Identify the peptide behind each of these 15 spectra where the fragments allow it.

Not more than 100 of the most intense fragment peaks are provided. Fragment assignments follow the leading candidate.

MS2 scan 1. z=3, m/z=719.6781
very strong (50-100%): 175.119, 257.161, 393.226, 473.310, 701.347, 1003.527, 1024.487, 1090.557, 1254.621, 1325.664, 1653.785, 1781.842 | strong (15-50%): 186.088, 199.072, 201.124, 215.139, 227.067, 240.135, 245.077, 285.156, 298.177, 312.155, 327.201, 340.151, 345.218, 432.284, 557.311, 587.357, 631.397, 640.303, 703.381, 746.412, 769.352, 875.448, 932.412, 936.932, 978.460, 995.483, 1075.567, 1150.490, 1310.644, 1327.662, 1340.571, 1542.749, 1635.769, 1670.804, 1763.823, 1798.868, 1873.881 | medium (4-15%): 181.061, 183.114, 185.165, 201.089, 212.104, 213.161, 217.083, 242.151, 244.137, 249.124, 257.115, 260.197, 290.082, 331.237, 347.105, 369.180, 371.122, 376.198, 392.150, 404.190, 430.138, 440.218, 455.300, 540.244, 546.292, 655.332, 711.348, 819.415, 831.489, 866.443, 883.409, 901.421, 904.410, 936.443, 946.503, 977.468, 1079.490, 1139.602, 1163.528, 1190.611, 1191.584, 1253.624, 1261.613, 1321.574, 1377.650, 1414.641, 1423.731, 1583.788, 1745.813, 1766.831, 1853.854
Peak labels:
  217.083 a_2
  227.067 b_2-H2O
  245.077 b_2
  260.197 y_2
  331.237 y_3
  340.151 b_3-H2O
  432.284 y_4
  655.332 y_12-H2O 2+
  746.412 y_7
  875.448 y_8
  904.410 b_16-H2O 2+
  1075.567 y_10
  1150.490 b_10-H2O
  1190.611 y_11
  1310.644 y_12-NH3
  1327.662 y_12
  1542.749 y_14
  1653.785 y_15-NH3
  1670.804 y_15
  1781.842 y_16-NH3
  1798.868 y_16
Putative IDs:
  EDIQQNTHDSIEDAQTALK isolated at M+1, probability 99%
Protein match: PAN2-PAN3 deadenylation complex catalytic subunit PAN2 (PAN2, A0A8S8ZP52)
Location: 1021-1039

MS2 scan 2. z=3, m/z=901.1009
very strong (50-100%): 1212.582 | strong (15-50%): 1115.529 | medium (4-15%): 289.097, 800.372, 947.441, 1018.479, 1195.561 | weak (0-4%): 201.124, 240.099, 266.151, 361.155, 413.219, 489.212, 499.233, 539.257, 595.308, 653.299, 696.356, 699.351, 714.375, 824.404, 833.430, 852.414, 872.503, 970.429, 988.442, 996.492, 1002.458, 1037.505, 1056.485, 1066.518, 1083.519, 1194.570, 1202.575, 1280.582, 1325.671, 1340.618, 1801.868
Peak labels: nothing assigned
Putative IDs: not identified

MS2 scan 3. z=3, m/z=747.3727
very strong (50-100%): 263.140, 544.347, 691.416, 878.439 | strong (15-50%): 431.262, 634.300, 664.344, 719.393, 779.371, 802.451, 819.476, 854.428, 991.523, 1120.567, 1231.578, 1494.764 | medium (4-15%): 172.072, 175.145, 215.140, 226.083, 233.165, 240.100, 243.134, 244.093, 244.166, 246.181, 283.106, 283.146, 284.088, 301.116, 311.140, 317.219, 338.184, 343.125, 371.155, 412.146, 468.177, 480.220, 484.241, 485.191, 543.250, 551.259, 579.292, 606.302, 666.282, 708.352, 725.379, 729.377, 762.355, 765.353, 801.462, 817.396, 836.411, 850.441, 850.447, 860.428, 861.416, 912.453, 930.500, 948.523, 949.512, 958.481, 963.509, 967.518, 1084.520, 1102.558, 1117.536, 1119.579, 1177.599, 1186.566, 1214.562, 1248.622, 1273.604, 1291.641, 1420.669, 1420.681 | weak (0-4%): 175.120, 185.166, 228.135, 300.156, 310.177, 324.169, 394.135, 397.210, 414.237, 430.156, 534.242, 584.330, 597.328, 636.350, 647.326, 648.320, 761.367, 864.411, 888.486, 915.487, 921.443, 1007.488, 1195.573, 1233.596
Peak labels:
  310.177 y_2
  397.210 y_3
  484.241 y_4
  597.328 y_5
  708.352 y_6-NH3
  725.379 y_6
  817.396 b_7
  836.411 y_7-H2O
  854.428 y_7
  949.512 y_8-H2O
  967.518 y_8
  1177.599 y_10-H2O
  1273.604 b_11
Putative IDs:
  [Formyl]-SKELTTEIDNNIEQISSYK, probability 25%
  S[Formyl]KELTTEIDNNIEQISSYK, probability 5%
  something else, probability 70%

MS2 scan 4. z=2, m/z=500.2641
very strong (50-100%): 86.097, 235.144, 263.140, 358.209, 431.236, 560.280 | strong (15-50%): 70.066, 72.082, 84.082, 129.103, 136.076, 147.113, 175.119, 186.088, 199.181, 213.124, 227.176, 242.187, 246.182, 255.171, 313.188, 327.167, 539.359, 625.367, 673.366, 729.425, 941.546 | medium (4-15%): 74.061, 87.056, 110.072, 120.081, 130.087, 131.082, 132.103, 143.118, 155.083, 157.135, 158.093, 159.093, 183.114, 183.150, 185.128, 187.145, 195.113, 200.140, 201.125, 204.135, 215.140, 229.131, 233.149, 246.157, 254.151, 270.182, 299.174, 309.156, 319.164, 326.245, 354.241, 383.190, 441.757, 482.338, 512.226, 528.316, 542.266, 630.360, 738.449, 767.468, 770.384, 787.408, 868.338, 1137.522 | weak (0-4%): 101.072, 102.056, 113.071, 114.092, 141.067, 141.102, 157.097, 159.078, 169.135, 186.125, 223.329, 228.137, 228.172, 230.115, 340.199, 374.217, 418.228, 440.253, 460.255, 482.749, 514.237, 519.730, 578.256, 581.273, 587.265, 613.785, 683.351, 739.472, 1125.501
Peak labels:
  86.097 imm(L/I)
  87.056 imm(N)
  101.072 imm(Q)
  102.056 imm(E)
  114.092 a_1
  158.093 y_1-NH3
  175.119 y_1
  185.128 a_2
  195.113 b_2-H2O
  213.124 b_2
  229.131 y_2-NH3
  246.157 y_2
  299.174 a_3
  309.156 b_3-H2O
  327.167 b_3
  374.217 y_3
  431.236 y_4
  440.253 b_4
  542.266 y_5-H2O
  560.280 y_5
  673.366 y_6
  770.384 y_7-NH3
  787.408 y_7
Putative IDs:
  [Formyl]-IANLEGQAR, probability 85%
  something else, probability 15%
Protein match: PRO11 (pro11, A0A8S8ZGG8)
Location: 66-74

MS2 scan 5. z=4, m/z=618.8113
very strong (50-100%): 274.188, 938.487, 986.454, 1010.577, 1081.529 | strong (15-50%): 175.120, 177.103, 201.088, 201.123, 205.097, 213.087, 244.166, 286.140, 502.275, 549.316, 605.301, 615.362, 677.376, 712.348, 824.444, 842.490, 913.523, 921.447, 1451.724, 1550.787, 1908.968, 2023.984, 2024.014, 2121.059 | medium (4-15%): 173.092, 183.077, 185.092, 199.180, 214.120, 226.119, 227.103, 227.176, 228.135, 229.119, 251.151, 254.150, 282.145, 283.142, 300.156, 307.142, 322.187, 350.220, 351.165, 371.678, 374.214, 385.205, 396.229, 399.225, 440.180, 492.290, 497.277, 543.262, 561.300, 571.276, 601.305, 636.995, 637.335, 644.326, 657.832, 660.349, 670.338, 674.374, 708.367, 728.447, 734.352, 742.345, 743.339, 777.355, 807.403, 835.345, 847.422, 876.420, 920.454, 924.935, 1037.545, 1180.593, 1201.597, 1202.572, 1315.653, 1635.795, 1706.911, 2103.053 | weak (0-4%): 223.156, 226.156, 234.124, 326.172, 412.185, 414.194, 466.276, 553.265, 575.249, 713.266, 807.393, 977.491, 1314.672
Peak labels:
  175.120 y_1
  177.103 a_2
  205.097 b_2
  274.188 y_2
  350.220 internal LVH
  466.276 internal HLSK
  571.276 internal PDSGTL
  601.305 y_10 2+
  636.995 y_17 3+
  637.335 y_17 3+ iso1
  657.832 y_11 2+
  743.339 y_6-H2O
  847.422 b_16-H2O 2+
  986.454 y_8
  1201.597 y_10
  1314.672 y_11
  1451.724 y_12
  1550.787 y_13
  1908.968 y_17
  2024.014 y_18
  2103.053 y_19-H2O
  2121.059 y_19
Putative IDs:
  GFFPDSGTLVHLSKPQT[Formyl]NEDVR, probability 80%
  something else, probability 20%

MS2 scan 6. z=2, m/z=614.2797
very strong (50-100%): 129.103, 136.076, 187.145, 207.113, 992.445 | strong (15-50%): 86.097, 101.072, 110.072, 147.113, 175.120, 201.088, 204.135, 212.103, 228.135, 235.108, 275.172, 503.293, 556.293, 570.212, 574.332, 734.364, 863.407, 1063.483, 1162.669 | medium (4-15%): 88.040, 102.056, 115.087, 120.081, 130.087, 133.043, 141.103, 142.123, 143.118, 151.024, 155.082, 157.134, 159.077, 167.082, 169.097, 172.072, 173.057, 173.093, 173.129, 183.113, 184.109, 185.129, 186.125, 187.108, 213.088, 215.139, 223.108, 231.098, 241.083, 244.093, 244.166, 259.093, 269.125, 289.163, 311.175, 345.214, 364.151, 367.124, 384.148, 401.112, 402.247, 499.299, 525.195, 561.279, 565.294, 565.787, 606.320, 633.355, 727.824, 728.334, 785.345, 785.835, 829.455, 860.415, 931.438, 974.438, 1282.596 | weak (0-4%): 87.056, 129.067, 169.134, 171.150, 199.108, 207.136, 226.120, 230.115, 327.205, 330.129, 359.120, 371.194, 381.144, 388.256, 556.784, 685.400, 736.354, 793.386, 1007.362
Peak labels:
  86.097 imm(L/I)
  87.056 imm(N)
  102.056 imm(E)
  133.043 imm(C(cam))
  136.076 imm(Y)
  155.082 internal AT-H2O
  173.093 internal AT
  175.120 y_1
  187.145 internal TL-CO
  201.088 internal AE
  207.113 a_2
  215.139 internal TL
  228.135 internal LN
  231.098 internal EE-CO
  235.108 b_2
  241.083 internal EE-H2O
  259.093 internal EE
  289.163 y_2
  330.129 internal AEE
  364.151 b_3
  402.247 y_3
  503.293 y_4
  574.332 y_5
  734.364 y_6
  863.407 y_7
  974.438 y_8-H2O
  992.445 y_8
  1063.483 y_9
Putative IDs:
  YAEEC[Carbamidomethyl]ATLNR isolated at M+1, probability 99%
Protein match: BRO domain-containing protein 1 (SMACR_01835, A0A8S9A5V3)
Location: 38-47

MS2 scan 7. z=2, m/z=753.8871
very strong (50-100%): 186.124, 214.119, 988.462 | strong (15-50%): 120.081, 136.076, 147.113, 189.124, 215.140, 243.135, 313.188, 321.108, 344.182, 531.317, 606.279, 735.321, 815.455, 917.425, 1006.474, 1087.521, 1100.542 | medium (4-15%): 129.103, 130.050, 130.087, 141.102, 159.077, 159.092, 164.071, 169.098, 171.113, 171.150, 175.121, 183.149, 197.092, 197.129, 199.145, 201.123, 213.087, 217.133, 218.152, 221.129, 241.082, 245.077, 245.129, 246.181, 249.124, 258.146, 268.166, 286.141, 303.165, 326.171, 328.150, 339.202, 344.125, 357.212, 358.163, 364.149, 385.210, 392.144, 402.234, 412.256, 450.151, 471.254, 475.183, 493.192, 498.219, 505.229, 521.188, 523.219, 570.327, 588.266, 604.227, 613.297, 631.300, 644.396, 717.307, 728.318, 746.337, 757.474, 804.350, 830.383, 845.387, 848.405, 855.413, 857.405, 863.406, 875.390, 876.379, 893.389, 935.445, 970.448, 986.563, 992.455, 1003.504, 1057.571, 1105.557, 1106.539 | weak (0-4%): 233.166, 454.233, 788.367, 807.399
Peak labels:
  120.081 imm(F)
  171.113 y_2-H2O
  189.124 y_2
  215.140 a_2
  243.135 b_2
  258.146 internal SAV
  286.141 y_3-NH3
  303.165 y_3
  313.188 internal VVN
  326.171 b_3-H2O
  344.182 b_3
  357.212 internal SAVV
  358.163 internal DEL
  364.149 internal TFD
  385.210 y_4-NH3
  392.144 internal FDE
  402.234 y_4
  412.256 internal VVNV
  493.192 internal ETFD
  505.229 internal FDEL
  588.266 b_5-H2O
  606.279 b_5
  717.307 b_6-H2O
  735.321 b_6
  848.405 b_7
  917.425 b_8-H2O
  935.445 b_8
  988.462 b_9-H2O
  1006.474 b_9
Putative IDs:
  LETFDELSAVVNVA, probability 99%
Protein match: Biotin carboxylase (SMACR_09567, A0A8S8ZG96)
Location: 1231-1244

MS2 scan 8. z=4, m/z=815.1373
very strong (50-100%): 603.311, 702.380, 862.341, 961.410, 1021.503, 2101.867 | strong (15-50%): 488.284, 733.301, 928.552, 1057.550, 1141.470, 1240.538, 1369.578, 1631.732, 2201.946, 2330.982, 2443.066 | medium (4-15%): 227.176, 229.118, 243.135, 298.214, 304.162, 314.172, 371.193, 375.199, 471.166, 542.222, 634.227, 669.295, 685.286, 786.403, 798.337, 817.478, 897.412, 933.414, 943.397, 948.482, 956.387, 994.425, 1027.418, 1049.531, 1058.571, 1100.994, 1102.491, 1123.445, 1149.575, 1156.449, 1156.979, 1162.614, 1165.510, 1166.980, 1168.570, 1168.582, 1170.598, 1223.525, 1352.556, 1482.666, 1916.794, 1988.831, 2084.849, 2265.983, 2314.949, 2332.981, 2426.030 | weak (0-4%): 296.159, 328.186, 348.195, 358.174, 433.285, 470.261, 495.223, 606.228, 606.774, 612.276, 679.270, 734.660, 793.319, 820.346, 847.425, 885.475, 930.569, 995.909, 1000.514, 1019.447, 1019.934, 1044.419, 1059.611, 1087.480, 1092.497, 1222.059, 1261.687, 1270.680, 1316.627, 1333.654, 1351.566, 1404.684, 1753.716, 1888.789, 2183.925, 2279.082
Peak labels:
  227.176 internal LI
  229.118 internal VE
  243.135 internal EL
  296.159 internal IAE-H2O
  304.162 y_2
  314.172 internal IAE
  328.186 internal VEV
  358.174 y_3-NH3
  375.199 y_3
  471.166 b_4
  488.284 y_4
  542.222 internal PGGTN[Deamidated]N
  603.311 y_5
  634.227 b_5
  702.380 y_6
  733.301 b_6
  820.346 b_15 2+
  862.341 b_7
  897.412 b_8-CH4SO
  928.552 y_8
  933.414 a_8
  943.397 b_8-H2O
  961.410 b_8
  994.425 b_18 2+
  1156.979 b_21-NH3 2+
  1753.716 b_16
  1888.789 a_17
  1916.794 b_17
  2084.849 b_19-NH3
  2101.867 b_19
  2183.925 b_20-NH3
  2265.983 b_21-CH4SO
  2426.030 b_22-NH3
  2443.066 b_22
Putative IDs:
  M[Oxidation]ADHYVEVPGGTN[Deamidated]NHNYANVELIVDIAER, probability 40%
  M[Oxidation]ADHYVEVPGGTNN[Deamidated]HNYANVELIVDIAER, probability 40%
  M[Oxidation]ADHYVEVPGGTNNHN[Deamidated]YANVELIVDIAER, probability 5%
Protein match: Biotin carboxylase (SMACR_09567, A0A8S8ZG96)
Location: 105-133

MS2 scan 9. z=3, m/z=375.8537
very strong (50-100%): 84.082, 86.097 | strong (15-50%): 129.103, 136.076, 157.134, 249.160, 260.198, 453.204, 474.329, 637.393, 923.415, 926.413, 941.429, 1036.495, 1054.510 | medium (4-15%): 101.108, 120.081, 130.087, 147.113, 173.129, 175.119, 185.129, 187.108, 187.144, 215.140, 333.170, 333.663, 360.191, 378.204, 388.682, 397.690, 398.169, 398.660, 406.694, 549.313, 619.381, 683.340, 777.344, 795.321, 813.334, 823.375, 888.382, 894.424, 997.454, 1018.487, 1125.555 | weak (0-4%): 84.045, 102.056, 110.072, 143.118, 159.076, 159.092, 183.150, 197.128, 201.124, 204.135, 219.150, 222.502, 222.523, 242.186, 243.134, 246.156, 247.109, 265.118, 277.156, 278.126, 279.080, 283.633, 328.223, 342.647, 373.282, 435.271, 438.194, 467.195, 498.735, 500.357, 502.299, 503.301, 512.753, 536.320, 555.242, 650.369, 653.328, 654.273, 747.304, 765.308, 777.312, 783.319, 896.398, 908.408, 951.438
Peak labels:
  84.045 imm(E-H2O)
  84.082 imm(K-NH3)
  86.097 imm(L/I)
  101.108 imm(K)
  102.056 imm(E)
  129.103 y_1-H2O
  130.087 y_1-NH3
  147.113 y_1
  157.134 a_2
  185.129 b_2
  201.124 y_2-NH3
  277.156 b_5-H2O 2+
  278.126 y_5 2+
  342.647 y_6 2+
  397.690 y_7-H2O 2+
  406.694 y_7 2+
  555.242 y_5
  908.408 b_8
  923.415 y_8-H2O
  941.429 y_8
  1036.495 y_9-H2O
  1054.510 y_9
  1125.555 precursor
Putative IDs:
  AIEKELADAK and a calcium ion in place of two protons (+37.947 Da), position not fixed by the fragments, probability 90%
Protein match: BCAS2 protein (SMACR_03234, A0A8S8ZWN6)
Location: 159-168

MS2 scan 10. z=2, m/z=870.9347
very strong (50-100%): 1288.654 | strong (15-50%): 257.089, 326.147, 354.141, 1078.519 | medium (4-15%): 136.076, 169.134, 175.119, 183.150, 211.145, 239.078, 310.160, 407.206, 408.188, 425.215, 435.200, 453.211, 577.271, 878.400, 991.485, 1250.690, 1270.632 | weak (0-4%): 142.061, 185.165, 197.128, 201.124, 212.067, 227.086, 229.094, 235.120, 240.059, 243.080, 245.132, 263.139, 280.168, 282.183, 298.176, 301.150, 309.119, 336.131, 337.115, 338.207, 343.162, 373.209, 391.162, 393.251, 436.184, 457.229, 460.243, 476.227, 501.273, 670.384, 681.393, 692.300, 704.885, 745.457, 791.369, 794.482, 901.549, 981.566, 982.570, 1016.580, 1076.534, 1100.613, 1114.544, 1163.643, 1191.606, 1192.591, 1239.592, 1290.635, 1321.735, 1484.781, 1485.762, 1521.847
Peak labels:
  169.134 internal PV-CO
  175.119 y_1
  183.150 internal PI-CO
  197.128 internal PV
  201.124 internal IS
  211.145 internal PI
  229.094 a_2
  239.078 b_2-H2O
  240.059 b_2-NH3
  257.089 b_2
  280.168 internal PIS-H2O
  298.176 internal PIS
  326.147 a_3
  336.131 b_3-H2O
  337.115 b_3-NH3
  354.141 b_3
  425.215 a_4
  435.200 b_4-H2O
  436.184 b_4-NH3
  453.211 b_4
  476.227 y_3
  577.271 y_4
  692.300 y_5
  791.369 y_6
  878.400 y_7
  991.485 y_8
  1078.519 y_9
  1191.606 y_10
  1288.654 y_11
  1484.781 y_13
Putative IDs:
  [Formyl]-NNPVPISISVDTWDR, probability 80%
  something else, probability 20%

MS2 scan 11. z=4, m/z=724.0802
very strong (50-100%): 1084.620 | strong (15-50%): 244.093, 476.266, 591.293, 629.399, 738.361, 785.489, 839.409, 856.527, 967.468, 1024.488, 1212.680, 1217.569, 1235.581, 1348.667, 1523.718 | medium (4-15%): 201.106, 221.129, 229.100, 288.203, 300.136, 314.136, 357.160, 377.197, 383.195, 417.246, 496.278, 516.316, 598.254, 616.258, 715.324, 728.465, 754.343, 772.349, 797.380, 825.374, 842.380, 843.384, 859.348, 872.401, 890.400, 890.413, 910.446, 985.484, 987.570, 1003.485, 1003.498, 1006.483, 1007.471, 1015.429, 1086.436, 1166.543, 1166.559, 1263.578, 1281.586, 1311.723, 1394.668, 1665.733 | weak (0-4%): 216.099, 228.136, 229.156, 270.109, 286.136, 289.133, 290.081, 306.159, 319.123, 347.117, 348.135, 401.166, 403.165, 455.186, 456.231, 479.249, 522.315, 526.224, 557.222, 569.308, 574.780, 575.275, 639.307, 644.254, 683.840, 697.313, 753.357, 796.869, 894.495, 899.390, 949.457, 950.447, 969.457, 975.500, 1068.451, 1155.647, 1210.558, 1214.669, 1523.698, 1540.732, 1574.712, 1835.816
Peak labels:
  289.133 y_2-NH3
  306.159 y_2
  377.197 y_3
  403.165 internal LEC[Carbamidomethyl]
  455.186 b_4
  476.266 y_4
  526.224 b_5
  574.780 b_10-H2O 2+
  575.275 b_10-NH3 2+
  591.293 y_5
  639.307 b_6
  738.361 y_6
  753.357 b_13-H2O 2+
  839.409 y_7
  842.380 b_14 2+
  872.401 b_8-H2O
  890.413 b_8
  910.446 y_8
  949.457 y_9-H2O
  950.447 y_9-NH3
  967.468 y_9
  975.500 a_9
  985.484 b_9-H2O
  1003.498 b_9
  1006.483 y_10-H2O
  1007.471 y_10-NH3
  1024.488 y_10
  1166.559 b_10
  1210.558 y_11
  1263.578 b_11-H2O
  1281.586 b_11
  1394.668 b_12
  1523.718 b_13
  1665.733 b_14-H2O
Putative IDs:
  ETSHALHNLYS[Formyl]LEC[Carbamidomethyl]WGGATFDVAMR, probability 90%
Protein match: Pyruvate carboxylase (SMACR_05967, A0A8S8ZUM7)
Location: 566-590

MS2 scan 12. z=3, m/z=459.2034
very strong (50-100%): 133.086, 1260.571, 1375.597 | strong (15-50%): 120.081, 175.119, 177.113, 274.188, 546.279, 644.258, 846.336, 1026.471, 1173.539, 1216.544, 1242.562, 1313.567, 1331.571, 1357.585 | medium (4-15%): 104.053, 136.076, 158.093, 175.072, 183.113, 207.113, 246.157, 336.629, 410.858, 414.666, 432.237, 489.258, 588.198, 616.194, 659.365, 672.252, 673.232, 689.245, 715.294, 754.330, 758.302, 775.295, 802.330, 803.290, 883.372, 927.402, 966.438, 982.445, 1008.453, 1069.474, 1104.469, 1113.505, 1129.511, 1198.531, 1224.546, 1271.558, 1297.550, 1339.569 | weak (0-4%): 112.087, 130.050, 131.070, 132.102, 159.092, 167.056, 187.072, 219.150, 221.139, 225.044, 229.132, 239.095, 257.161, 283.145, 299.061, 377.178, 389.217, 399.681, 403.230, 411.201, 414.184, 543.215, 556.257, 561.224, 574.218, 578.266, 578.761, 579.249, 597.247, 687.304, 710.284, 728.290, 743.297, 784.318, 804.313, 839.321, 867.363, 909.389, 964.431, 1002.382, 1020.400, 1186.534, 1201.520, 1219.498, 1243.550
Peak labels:
  112.087 imm(R-NH3)
  120.081 imm(F)
  158.093 y_1-NH3
  159.092 imm(W)
  175.072 a_2
  175.119 y_1
  229.132 y_2-NH3
  246.157 y_2
  432.237 y_3
  489.258 y_4
  546.279 y_5
  578.266 y_10-H2O 2+
  578.761 y_10-NH3 2+
  588.198 a_5
  616.194 b_5
  659.365 y_6
  909.389 y_8-H2O
  927.402 y_8
  1008.453 y_9-H2O
  1026.471 y_9
  1173.539 y_10
  1242.562 y_11-H2O
  1243.550 y_11-NH3
  1260.571 y_11
  1375.597 precursor
Putative IDs:
  DSFVETLGGWAR and a calcium ion in place of two protons (+37.947 Da), position not fixed by the fragments, probability 90%
Protein match: Biotin carboxylase (SMACR_09567, A0A8S8ZG96)
Location: 1887-1898

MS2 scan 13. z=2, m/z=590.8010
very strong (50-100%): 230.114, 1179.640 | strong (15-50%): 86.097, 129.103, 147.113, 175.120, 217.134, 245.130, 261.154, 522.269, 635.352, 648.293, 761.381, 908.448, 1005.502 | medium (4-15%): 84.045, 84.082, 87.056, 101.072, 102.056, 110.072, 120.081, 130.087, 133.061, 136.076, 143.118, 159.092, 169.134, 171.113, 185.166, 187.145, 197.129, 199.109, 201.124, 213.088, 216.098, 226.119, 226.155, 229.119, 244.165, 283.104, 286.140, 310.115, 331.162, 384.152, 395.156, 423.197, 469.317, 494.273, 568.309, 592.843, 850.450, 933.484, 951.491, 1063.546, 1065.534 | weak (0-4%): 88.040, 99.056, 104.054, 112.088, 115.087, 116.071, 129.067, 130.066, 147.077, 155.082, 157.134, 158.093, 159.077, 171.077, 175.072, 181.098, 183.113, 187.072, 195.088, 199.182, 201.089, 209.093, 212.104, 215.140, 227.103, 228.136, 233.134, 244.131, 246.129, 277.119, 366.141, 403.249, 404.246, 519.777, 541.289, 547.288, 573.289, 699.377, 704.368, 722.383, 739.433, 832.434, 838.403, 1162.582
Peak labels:
  84.045 imm(Q-NH3)
  86.097 imm(L/I)
  87.056 imm(N)
  88.040 imm(D)
  101.072 imm(Q)
  110.072 imm(H)
  133.061 y_1
  195.088 b_2
  212.104 y_2-H2O
  213.088 y_2-NH3
  230.114 y_2
  286.140 internal GDL
  310.115 b_3
  331.162 y_3
  423.197 b_4
  494.273 a_5
  522.269 b_5
  635.352 b_6
  704.368 b_7-H2O
  722.383 b_7
  832.434 b_8-H2O
  850.450 b_8
  933.484 b_9-H2O
  951.491 b_9
Putative IDs:
  HGDLVISQTPN, probability 99%
Protein match: Glutathione S-transferase (SMACR_12864, A0A8S8ZIX0)
Location: 151-161

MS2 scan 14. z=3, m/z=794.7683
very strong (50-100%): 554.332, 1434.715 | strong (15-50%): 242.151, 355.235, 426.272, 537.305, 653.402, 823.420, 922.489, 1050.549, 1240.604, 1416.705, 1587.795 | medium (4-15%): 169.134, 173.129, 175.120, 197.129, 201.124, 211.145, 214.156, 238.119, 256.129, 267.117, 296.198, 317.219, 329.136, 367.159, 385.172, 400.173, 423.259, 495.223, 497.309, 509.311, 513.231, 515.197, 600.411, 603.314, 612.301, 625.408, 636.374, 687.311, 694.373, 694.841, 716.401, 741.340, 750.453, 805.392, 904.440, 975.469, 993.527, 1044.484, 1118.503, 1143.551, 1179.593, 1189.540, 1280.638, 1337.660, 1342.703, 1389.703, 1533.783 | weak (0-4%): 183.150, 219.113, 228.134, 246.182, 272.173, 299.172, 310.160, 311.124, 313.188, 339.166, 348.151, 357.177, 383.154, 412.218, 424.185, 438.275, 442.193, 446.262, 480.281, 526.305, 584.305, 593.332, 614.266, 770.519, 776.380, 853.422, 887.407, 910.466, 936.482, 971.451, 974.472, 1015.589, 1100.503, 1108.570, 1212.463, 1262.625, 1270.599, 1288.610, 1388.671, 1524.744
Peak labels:
  169.134 internal VP-CO
  197.129 internal VP
  214.156 a_2
  228.134 internal AGV
  238.119 internal PGT-H2O
  242.151 b_2
  246.182 y_2
  256.129 internal PGT
  296.198 internal VPV
  299.172 internal AAGV
  313.188 internal IAAG
  317.219 y_3
  355.235 b_3
  357.177 internal EGAV
  385.172 internal PGTE
  412.218 y_7 2+
  426.272 b_4
  442.193 internal PGTEG
  446.262 y_4
  497.309 b_5
  513.231 internal PGTEGA
  554.332 b_6
  593.332 y_5
  625.408 a_7
  653.402 b_7
  694.373 y_6
  750.453 b_8
  823.420 y_7
  922.489 y_8
  993.527 y_9
  1050.549 y_10
  1179.593 y_11
  1262.625 y_12-H2O
  1280.638 y_12
  1337.660 y_13
  1416.705 y_14-H2O
  1434.715 y_14
  1533.783 y_15
Putative IDs:
  [Carbamidomethyl]-LAIAAGVPVVPGTEGAVETFEAVK, probability 75%
  something else, probability 25%

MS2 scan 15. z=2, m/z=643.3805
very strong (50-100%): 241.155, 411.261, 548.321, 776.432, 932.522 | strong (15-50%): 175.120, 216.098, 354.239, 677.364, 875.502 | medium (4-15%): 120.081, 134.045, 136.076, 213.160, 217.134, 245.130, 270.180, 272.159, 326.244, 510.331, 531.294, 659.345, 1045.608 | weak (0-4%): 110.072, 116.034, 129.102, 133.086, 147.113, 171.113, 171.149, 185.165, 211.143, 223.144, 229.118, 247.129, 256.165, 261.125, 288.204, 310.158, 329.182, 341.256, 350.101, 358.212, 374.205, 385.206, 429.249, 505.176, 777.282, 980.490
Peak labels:
  136.076 imm(Y)
  171.113 internal LG
  175.120 y_1
  213.160 a_2
  223.144 b_2-H2O
  229.118 internal VE
  241.155 b_2
  256.165 internal GVV
  261.125 internal PY
  270.180 internal VLG
  288.204 y_2
  326.244 a_3
  354.239 b_3
  374.205 internal PYL
  411.261 b_4
  429.249 y_7-H2O 2+
  510.331 b_5
  531.294 y_4-NH3
  548.321 y_4
  677.364 y_5
  776.432 y_6
  875.502 y_7
  932.522 y_8
  1045.608 y_9
Putative IDs:
  [Formyl]-IVLGVVEPYLR, probability 90%
Protein match: Serine/threonine-protein phosphatase 2A activator (SMACR_03446, A0A8S8ZVF7)
Location: 329-339

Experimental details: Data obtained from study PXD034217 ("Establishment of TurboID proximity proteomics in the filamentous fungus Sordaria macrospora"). Sample from Sordaria macrospora. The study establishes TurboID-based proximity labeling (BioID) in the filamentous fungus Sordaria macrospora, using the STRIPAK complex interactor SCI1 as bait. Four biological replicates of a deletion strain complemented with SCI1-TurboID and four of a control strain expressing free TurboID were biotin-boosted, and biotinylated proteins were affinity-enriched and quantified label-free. The peptides come from proteins digested with trypsin. Source instrument: Q Exactive HF. Charge deconvolution was applied to those fragments whose charge was readable.